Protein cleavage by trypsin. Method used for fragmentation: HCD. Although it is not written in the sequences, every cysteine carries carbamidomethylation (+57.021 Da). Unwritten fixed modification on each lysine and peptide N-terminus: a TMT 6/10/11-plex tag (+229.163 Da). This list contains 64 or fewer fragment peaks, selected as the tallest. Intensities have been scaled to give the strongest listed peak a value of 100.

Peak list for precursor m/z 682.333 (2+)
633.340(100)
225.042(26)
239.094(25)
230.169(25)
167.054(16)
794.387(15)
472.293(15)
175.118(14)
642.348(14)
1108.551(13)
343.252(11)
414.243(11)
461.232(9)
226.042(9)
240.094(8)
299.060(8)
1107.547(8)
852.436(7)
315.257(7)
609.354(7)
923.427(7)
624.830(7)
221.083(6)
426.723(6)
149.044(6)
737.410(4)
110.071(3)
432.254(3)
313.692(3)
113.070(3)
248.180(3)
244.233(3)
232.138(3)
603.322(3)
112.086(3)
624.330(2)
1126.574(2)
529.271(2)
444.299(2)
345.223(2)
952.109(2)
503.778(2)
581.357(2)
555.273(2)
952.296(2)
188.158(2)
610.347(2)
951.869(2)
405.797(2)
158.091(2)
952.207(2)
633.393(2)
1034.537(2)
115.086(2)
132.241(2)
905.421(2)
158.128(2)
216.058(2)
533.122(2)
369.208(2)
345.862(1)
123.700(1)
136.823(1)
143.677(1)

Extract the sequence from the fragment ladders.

The 2+ precursor ion, m/z 682.333, has neutral mass 1362.651 Da.

y fragments, read from the C-terminus, starting with one water and one proton (19.018):
y1 175.118: +156.100 = R
y2 232.138: +57.020 = G
y3 345.223: +113.085 = L/I
Delta mass, final y ion to intact peptide (MH+): 1018.44 = a gap (residues unknown)

Stepping through the b ions from the N-terminus, beginning from a proton (1.007):
b1 343.252: +342.245 = L/I with the terminal +229.16
b2 472.293: +129.041 = E
b3 609.354: +137.061 = H
b4 737.410: +128.056 = Q
b5 852.436: +115.026 = D

b 852.436 plus y 345.223 differs from the neutral mass plus two protons by 167.01 = S(+79.97)

Answer: the peptide is LEHQDS[Phospho]LGR, with calculated mass 1362.650 Da. Caveat: nothing in these steps tells L from I.

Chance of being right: 99%
Interpreted peaks: immonium H 110.071, immonium R-NH3 112.086, y1-NH3 158.091, y1 175.118, tag ion 230.169, y2 232.138, a1 315.257, b1 343.252, y3 345.223, b4^2 369.208, y4-H3PO4 414.243, b5^2 426.723, a2 444.299, b6-H3PO4^2 461.232, b2 472.293, y5-H3PO4 529.271, a3 581.357, b3 609.354, p-H3PO4^2 633.340, b4 737.410, y7-H3PO4 794.387, b5 852.436, y8-H3PO4 923.427, b7-H3PO4 1034.537